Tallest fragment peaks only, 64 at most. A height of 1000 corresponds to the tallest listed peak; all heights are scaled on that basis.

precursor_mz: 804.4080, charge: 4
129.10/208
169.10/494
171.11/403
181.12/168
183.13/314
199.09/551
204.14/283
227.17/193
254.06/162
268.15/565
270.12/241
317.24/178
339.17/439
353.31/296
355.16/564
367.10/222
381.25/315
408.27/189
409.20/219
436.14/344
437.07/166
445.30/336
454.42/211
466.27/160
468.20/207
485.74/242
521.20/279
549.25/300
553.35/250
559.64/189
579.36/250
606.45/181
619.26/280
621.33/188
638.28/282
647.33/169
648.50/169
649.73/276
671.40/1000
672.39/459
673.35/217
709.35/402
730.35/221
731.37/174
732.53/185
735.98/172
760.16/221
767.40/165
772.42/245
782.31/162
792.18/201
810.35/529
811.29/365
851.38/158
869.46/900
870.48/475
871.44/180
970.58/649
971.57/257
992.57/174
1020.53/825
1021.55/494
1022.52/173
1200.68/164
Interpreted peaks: 204.14 y2; 317.24 y3; 445.30 y4; 671.40 y6; 772.42 y7; 869.46 y8; 970.58 y9; 485.74 y9++; 638.28 b6; 709.35 b7; 810.35 b8; 454.42 b9++; 1020.53 b10; 129.10 y1-H2O; 268.15 b3-H2O; 621.33 b6-NH3; 1200.68 b12-H3PO4; 992.57 a10; 355.16 b7++ or b4-H2O; 649.73 b12++ or b13-H3PO4++; 672.39 y6 M+1; 870.48 y8 M+1; 971.57 y9 M+1; 1021.55 b10 M+1
Top hit: GDLSQHATPLPT[+79.9663]PAVLPGDSPITPTPEQIGK (confidence 0.45) or GDLSQHATPLPTPAVLPGDS[+79.9663]PITPTPEQIGK (confidence 0.45)
Positional isomers that this scan does not fully resolve.
Protein's organism: Mus musculus
Precursor neutral mass: 3213.603 Da

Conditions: Taxonomy: Mus musculus. The data come from Orbitrap Fusion Lumos. MS2 resolution: low (0.5 m/z tolerance).